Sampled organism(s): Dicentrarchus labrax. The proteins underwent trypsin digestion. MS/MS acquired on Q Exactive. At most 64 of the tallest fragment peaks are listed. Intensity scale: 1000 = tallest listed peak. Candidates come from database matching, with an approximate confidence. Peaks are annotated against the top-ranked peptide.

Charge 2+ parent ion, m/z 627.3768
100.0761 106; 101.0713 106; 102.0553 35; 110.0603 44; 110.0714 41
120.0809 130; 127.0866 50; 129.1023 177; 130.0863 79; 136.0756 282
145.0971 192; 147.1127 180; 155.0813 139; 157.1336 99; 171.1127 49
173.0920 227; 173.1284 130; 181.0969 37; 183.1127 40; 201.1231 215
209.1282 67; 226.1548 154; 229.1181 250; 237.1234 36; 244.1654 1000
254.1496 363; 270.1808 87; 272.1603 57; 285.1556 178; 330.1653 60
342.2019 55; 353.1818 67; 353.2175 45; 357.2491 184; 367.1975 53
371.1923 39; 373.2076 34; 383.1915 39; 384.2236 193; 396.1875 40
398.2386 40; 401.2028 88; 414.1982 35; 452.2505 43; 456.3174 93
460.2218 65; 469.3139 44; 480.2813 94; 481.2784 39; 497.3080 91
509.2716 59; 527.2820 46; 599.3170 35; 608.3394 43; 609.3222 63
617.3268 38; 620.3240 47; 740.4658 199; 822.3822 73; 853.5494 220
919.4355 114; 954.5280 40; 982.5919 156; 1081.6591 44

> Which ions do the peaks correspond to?
102.0553 imm E
129.1023 y1-H2O
130.0863 y1-NH3
145.0971 a2
147.1127 y1
155.0813 b2-H2O
171.1127 internal GI
173.0920 b2
173.1284 internal TV-CO
183.1127 internal TV-H2O
201.1231 internal TV
226.1548 y2-H2O
229.1181 internal VE
244.1654 y2
254.1496 b3-H2O
270.1808 internal GIV
272.1603 b3
285.1556 internal LNG
330.1653 internal TVE
342.2019 internal VEL
357.2491 y3
373.2076 a4
383.1915 b4-H2O
384.2236 internal NGIV
398.2386 internal LNGI
401.2028 b4
414.1982 internal ELNG
456.3174 y4
740.4658 y7
853.5494 y8
982.5919 y9
1081.6591 y10

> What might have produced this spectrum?
ATVELNGIVIPK
P(correct): 99%

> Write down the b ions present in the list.
b2, b3 and b4.

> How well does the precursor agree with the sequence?
Calc. m/z 627.3768, error 0.0 ppm.

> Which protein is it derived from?
unspecific monooxygenase (LOC127355582, A0A8C4H5X9), residues 392 to 403 (other genes whose proteins hold it: 1).

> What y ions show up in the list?
y1, y2, y3, y4, y7, y8, y9 and y10.